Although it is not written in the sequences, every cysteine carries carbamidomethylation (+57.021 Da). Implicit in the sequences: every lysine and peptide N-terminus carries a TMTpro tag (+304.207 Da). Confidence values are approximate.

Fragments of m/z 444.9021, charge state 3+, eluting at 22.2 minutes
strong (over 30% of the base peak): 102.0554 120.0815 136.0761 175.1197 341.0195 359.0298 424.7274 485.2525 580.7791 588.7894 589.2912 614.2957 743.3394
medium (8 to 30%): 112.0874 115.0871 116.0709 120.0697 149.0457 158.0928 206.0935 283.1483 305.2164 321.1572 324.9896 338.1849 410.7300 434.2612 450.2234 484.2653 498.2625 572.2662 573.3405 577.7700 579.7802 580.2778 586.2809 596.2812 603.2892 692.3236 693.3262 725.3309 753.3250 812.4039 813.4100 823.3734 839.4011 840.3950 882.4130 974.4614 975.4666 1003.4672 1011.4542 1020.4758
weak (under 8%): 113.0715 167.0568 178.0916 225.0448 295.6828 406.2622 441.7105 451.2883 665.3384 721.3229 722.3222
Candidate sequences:
- EREEFYR - very high
Modified residues: only the fixed ones; Elemental formula: C53[13C]7H90N14[15N]2O18; Calculated monoisotopic mass: 1331.6795 Da; Error: +3.8 ppm; Matched intensity: 50%; Backbone bonds with an ion: 6 of 6; Protein's organism: Mus musculus; Observed mass: 1331.684 Da
Annotated peaks: 102.06 (immonium E), 112.09 (immonium R-NH3), 120.08 (immonium F), 136.08 (immonium Y), 158.09 (y1-NH3), 175.12 (y1), 295.68 (b2++), 305.22 (intact tag), 321.16 (y2-NH3), 338.18 (y2), 406.26 (a1), 424.73 (b4++), 434.26 (b1), 441.71 (y6-NH3++), 450.22 (y6++), 485.25 (y3), 498.26 (b5++), 596.28 (y4-H2O), 614.30 (y4), 725.33 (y5-H2O), 743.34 (y5), 882.41 (y6-NH3)

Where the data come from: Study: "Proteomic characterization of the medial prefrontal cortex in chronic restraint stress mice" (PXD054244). The sample under study is from Mus musculus. Conditions of this sample: material: medial prefrontal cortex. Digestion was done with trypsin. Instrument: Orbitrap Fusion Lumos.